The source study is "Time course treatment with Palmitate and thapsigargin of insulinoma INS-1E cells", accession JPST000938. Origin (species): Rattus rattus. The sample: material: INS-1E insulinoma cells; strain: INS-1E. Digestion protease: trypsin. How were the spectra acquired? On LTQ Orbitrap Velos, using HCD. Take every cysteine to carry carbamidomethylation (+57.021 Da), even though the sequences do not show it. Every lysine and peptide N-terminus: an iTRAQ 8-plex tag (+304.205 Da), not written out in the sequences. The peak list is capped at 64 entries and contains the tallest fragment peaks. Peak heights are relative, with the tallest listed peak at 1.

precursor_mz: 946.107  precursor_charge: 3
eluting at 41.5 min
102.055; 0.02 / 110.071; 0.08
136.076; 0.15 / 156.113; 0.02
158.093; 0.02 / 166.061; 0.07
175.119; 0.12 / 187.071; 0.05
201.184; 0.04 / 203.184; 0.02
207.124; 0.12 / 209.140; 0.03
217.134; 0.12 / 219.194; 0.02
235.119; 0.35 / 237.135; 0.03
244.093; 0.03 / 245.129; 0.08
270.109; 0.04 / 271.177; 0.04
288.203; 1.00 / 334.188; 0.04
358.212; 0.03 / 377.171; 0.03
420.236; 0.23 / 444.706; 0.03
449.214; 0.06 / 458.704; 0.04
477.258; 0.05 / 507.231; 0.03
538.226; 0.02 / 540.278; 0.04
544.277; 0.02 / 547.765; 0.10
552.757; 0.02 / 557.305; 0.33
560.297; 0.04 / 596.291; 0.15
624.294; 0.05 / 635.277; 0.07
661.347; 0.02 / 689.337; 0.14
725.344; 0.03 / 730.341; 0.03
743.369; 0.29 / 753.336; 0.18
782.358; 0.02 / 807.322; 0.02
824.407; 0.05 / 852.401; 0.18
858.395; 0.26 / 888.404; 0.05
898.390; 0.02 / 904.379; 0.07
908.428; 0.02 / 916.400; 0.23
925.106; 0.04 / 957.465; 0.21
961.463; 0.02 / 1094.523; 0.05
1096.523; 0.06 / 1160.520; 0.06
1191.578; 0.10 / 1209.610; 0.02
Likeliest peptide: DGM(+15.99)EYPFIGEGEPHVDGEPGDLR (very strong, 99%)
Theoretical neutral mass: 2835.2964 Da
Explained intensity: 90%
Backbone bonds with an ion: 15 of 22
Observed mass: 2835.299 Da
Residues the ladder does not order: P6-F7, G9-E12, G17-E18, P19-D21
Interpreted peaks: imm E 102.055, imm H 110.071, imm Y 136.076, y1-NH3 158.093, y1 175.119, internal-GE 187.071, internal-PH-CO 207.124, internal-HV-CO 209.140, internal-PF-CO 217.134, internal-PH 235.119, internal-HV 237.135, internal-GEG 244.093, internal-PF 245.129, internal-PGD 270.109, y2-NH3 271.177, y2 288.203, internal-PHV 334.188, internal-PFI 358.212, b1 420.236, internal-PHVD 449.214, b2 477.258, y5-NH3 540.278, internal-PFIGE 544.277, y10++ 547.765, y5 557.305, b3-CH4SO 560.297, y11++ 596.291, b3 624.294, internal-PHVDGE 635.277, b4-CH4SO 689.337, a4 725.344, y7 743.369, b4 753.336, y15++ 782.358, b5-CH4SO 852.401, y8 858.395, a5 888.404, b5-H2O 898.390, b5 916.400, y9 957.465, y10 1094.523, b7-CH4SO 1096.523, b7 1160.520, y11 1191.578, b8-CH4SO 1209.610